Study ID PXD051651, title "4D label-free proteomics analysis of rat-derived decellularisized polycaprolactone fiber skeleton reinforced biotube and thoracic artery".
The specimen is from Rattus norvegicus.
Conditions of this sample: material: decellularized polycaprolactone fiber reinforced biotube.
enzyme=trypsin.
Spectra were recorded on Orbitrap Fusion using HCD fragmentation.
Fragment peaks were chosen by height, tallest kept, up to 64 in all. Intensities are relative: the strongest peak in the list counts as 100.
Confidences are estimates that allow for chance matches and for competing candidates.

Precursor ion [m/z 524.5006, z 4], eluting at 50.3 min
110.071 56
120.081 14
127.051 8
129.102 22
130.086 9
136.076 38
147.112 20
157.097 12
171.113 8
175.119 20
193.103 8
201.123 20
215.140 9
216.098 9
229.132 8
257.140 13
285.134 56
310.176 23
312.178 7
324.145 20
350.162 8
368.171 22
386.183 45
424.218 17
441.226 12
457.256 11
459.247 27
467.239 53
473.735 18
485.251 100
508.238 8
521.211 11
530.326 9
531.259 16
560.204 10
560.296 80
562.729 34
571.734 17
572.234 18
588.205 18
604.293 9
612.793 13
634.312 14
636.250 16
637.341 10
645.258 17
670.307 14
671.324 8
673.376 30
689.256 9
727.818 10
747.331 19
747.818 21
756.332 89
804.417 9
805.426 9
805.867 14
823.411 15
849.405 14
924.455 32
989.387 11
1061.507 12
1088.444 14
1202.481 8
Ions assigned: b4 (485.251), y12^2 (756.332), b2 (285.134), H immonium (110.071), b4-18 (467.239), b3 (386.183), Y immonium (136.076), y7 (924.455), y2 (310.176), y1-18 (129.102), b3-18 (368.171), y12-17^2 (747.818), y1 (147.112), internal-TV (201.123), y12-18^2 (747.331), y3 (424.218), y8^2 (531.259), y6 (823.411), F immonium (120.081), y10^2 (670.307), y13^2 (805.867), a2 (257.140), y9^2 (612.793), y8 (1061.507), internal-VG (157.097), a4 (457.256), y11^2 (727.818), y1-17 (130.086), y15^3 (604.293)
Rank 1: HFTVVGDDYHTWNVNYK
Posterior probability: 0.90
Chemical formula: C97H131N25O28; Calculated mass: 2093.9595 Da; Matched intensity: 60%; Species: Rattus norvegicus; Observed mass: 2093.973 Da; Order not fixed by the main ion series: H1-F2, W12-V14
Probable co-eluting peptide: PSQMEHAMETM[+15.9949]MLTFHR/4 at m/z 523.98, with y1 (175.119), y2 (312.178), y3 (459.247), y4 (560.296), y5 (673.376), y6 (804.417)